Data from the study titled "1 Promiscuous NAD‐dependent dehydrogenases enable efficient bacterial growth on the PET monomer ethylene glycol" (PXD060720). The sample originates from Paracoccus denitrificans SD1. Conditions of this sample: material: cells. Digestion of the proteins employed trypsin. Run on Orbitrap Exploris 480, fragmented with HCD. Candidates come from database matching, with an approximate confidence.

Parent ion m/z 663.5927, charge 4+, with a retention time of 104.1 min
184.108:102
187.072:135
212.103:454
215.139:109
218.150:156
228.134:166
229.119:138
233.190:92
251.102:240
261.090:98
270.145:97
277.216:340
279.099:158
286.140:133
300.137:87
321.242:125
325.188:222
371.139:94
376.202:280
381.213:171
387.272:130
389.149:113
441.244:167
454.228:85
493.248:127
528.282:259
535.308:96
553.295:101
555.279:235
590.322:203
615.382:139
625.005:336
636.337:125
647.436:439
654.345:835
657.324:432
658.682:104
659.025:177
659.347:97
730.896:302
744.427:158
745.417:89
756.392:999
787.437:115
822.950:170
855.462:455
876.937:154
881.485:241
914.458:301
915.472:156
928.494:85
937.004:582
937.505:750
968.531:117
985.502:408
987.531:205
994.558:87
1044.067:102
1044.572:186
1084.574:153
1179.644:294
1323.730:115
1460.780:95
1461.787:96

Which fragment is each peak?
y2 +AK at 218.150 | y3 +Y at 381.213 | y4 +F at 528.282 | y5 +E at 657.324 | y6 +V at 756.392 | y7 +V at 855.462 | y10 +PNL at 1179.644 | y10 2+ at 590.322 | b3 +TPA at 270.145 | b6 +LGD at 555.279 | b7 +V at 654.345 | b9 +PY at 914.458 | b10 +A at 985.502 | b11 +V at 1084.574 | b7-H2O at 636.337 | LGD internal at 286.140 | PNL internal at 325.188 | QME-H2O internal at 371.139 | QME internal at 389.149 | EPNL internal at 454.228 | PALGDV internal at 553.295

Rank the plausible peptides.
1) TPALGDVPYAVQMEPNLVVEFYAK | confident

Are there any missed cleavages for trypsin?
No missed sites.